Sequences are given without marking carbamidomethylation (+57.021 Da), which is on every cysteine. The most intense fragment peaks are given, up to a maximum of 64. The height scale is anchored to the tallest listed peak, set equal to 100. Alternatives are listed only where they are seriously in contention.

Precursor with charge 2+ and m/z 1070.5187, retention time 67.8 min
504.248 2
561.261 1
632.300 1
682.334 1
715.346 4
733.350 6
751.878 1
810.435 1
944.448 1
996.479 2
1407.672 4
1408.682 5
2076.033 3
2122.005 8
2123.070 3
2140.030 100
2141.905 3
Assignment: GISM[Oxidation]VQTPNSLGEQFAGM[Oxidation]IK (confidence 90%)
Modified residues: oxidation on M4 and oxidation on M18
Error: -5.2 ppm
Bond coverage: 5 of 19
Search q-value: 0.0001
Protein match: Inter-alpha-trypsin inhibitor heavy chain 2 (itih2, A0A8D0D569)
Protein positions: 213-232
Assigned peaks: b5 504.248; b6 632.300; b7-H2O 715.346; b7 733.350; b9 944.448; y9 996.479; y13 1407.672; y13 13C 1408.682; parent 2140.030

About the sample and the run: enzyme=trypsin. What were the spectra measured on? timsTOF Pro.